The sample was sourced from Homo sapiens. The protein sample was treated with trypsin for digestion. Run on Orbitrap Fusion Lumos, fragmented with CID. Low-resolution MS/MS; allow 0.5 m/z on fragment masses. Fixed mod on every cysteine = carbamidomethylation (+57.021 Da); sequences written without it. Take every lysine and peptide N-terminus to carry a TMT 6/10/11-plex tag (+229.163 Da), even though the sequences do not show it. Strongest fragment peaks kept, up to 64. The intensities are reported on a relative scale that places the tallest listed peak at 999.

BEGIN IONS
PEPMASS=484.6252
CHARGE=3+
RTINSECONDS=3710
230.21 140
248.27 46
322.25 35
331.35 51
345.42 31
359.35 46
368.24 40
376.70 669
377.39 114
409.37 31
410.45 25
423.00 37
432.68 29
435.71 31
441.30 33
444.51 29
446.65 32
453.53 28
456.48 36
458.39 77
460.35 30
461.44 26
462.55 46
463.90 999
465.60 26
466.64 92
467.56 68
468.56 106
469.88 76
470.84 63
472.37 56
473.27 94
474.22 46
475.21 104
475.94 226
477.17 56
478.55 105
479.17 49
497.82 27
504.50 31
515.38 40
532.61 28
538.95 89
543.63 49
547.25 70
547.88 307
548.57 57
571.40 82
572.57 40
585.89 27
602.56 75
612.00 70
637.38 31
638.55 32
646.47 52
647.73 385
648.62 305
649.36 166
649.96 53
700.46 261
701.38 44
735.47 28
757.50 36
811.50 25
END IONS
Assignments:
376.70,y4++
458.39,b2+
538.95,b7++
571.40,b3+
572.57,b3+ 13C
700.46,b4+
701.38,b4+ 13C
757.50,b5+
Proposed sequence: EVIEGYRK
Match probability: 99%
Mods: only the fixed ones
Monoisotopic mass: 1450.8550 Da
Error: -0.8 ppm
Matched intensity: 21%
Backbone bonds with an ion: 5 of 7
Protein match: Transforming acidic coiled-coil-containing protein 3 (TACC3, Q9Y6A5)
Taxon: Homo sapiens